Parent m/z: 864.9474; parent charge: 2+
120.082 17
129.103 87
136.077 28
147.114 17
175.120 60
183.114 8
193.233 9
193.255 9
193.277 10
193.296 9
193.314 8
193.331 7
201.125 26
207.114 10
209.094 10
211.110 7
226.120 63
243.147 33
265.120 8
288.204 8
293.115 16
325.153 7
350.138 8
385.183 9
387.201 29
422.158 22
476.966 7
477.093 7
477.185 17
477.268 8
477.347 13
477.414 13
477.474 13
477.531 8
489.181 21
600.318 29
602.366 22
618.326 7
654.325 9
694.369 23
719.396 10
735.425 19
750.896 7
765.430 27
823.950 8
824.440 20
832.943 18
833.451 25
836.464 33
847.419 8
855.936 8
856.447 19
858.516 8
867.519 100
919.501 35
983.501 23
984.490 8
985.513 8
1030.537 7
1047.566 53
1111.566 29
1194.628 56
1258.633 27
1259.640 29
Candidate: EVNKFQM[+15.9949]AYSNLLR [confident]
PTMs: oxidation on M7
Elemental formula: C76H121N21O23S
Calculated monoisotopic mass: 1727.8665 Da
Precursor mass error: +8.0 ppm
Bonds covered: 9 of 13
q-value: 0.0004
Protein match: Signal recognition particle 14 kDa protein (SRP14, P37108)
Precursor neutral mass: 1727.880 Da
Stretches of unproven order: E1-V2, N3-K4, S10-L12
Fragment ions:
120.082 17 imm(F)
129.103 87 none
136.077 28 imm(Y)
147.114 17 none
175.120 60 y1
183.114 8 none
193.233 9 none
193.255 9 none
193.277 10 none
193.296 9 none
193.314 8 none
193.331 7 none
201.125 26 a2
207.114 10 none
209.094 10 none
211.110 7 b2-18
226.120 63 none
243.147 33 none
265.120 8 none
288.204 8 y2
293.115 16 none
325.153 7 b3-18
350.138 8 none
385.183 9 none
387.201 29 none
422.158 22 none
476.966 7 none
477.093 7 none
477.185 17 none
477.268 8 none
477.347 13 none
477.414 13 none
477.474 13 none
477.531 8 none
489.181 21 none
600.318 29 b5-18
602.366 22 y5
618.326 7 b5
654.325 9 none
694.369 23 none
719.396 10 none
735.425 19 none
750.896 7 y12^2
765.430 27 y6
823.950 8 none
824.440 20 none
832.943 18 prec-64^2
833.451 25 prec-64^2+i
836.464 33 y7
847.419 8 none
855.936 8 prec-18^2
856.447 19 none
858.516 8 none
867.519 100 none
919.501 35 y8-64
983.501 23 y8
984.490 8 none
985.513 8 none
1030.537 7 none
1047.566 53 y9-64
1111.566 29 y9
1194.628 56 y10-64
1258.633 27 y10
1259.640 29 y10+i

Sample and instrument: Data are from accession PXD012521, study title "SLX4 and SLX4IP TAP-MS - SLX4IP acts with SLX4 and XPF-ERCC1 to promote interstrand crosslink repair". In terms of species, the sample is from Homo sapiens. Recorded for this sample: strain: HEK293T; material: cells; genotype: stable expression of C-terminal SFB-tagged SLX4IP; treatment: untreated; extract: tandem affinity purification (streptavidin and S-protein beads). Digest: trypsin. Recorded with HCD fragmentation (instrument: Q Exactive).